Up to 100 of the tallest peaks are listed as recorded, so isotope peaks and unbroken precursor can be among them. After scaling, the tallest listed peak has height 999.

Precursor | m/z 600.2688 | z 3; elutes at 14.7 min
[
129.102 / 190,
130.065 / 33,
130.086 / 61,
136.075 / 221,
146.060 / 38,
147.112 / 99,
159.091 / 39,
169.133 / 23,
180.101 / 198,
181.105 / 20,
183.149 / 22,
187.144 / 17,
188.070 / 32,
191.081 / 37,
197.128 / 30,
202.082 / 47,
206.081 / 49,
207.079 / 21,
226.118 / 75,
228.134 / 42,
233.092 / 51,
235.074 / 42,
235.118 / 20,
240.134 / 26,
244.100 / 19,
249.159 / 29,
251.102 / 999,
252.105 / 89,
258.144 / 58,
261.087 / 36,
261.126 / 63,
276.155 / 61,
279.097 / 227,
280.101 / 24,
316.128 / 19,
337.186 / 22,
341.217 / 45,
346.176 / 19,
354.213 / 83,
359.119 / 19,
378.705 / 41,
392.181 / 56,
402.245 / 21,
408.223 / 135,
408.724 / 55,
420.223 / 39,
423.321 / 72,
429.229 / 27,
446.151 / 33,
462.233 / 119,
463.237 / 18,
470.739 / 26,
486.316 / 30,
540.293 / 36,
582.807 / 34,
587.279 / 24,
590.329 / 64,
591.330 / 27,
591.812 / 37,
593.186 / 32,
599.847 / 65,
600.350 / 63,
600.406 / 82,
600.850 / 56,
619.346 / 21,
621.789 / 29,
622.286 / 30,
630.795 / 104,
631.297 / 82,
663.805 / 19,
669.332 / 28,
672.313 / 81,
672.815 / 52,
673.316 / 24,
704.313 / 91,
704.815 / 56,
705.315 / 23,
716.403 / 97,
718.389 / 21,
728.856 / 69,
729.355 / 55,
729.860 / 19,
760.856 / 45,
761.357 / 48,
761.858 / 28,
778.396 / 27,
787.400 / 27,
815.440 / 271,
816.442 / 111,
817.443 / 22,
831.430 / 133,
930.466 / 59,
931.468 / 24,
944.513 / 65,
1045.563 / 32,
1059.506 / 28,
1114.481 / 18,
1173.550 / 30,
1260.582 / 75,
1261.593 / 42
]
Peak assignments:
y1: 147.112
y2: 276.155
y3: 462.233
y4: 590.329
y5: 718.389
y6: 815.440
y6(2+): 408.223
y7: 930.466
y8: 1059.506
y9: 1173.550
y9(2+): 587.279
y10: 1260.582
y10(2+): 630.795
y11(2+): 704.313
y12(2+): 760.856
b2: 279.097
b3: 392.181
y1-H2O: 129.102
y1-NH3: 130.086
y2-H2O: 258.144
y10-H2O(2+): 621.789
y10-NH3(2+): 622.286
y11-CH4SO(2+): 672.313
y12-CH4SO(2+): 728.856
b2-H2O: 261.087
a2: 251.102
int. SN: 202.082
int. M[Oxidation]S-CO: 207.079
int. PQ: 226.118
int. M[Oxidation]S: 235.074
int. LM[Oxidation]: 261.126
int. WE: 316.128
int. PQK: 354.213
int. NED: 359.119
int. SNED: 446.151
int. PQKW: 540.293
int. PQKWE: 669.332
imm Y: 136.075
imm W: 159.091
a2 iso1: 252.105
b2 iso1: 280.101
y6(2+) iso1: 408.724
y3 iso1: 463.237
y4 iso1: 591.330
y10(2+) iso1: 631.297
y11-CH4SO(2+) iso1: 672.815
y11-CH4SO(2+) iso2: 673.316
y11(2+) iso1: 704.815
y11(2+) iso2: 705.315
y12-CH4SO(2+) iso1: 729.355
y12-CH4SO(2+) iso2: 729.860
y12(2+) iso1: 761.357
y12(2+) iso2: 761.858
y6 iso1: 816.442
y6 iso2: 817.443
y7 iso1: 931.468
y10 iso1: 1261.593
Best candidate: DYLM[Oxidation]SNEDPQKWEK
Match confidence: very high
Molecular formula: C78H115N19O28S; Matched intensity: 71%; Backbone bonds with an ion: 12 of 13; Residues whose order the peaks leave open: D1-Y2

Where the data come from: Sample conditions: organism: SEM1b microbial consortium (Ruminiclostridium thermocellum, Coprothermobacter proteolyticus, Methanothermobacter thermautotrophicus and others); material: cells from culture; medium: spruce cellulose medium; time: 18 h. The proteins underwent trypsin digestion. Instrument: Q Exactive; fragmentation: HCD.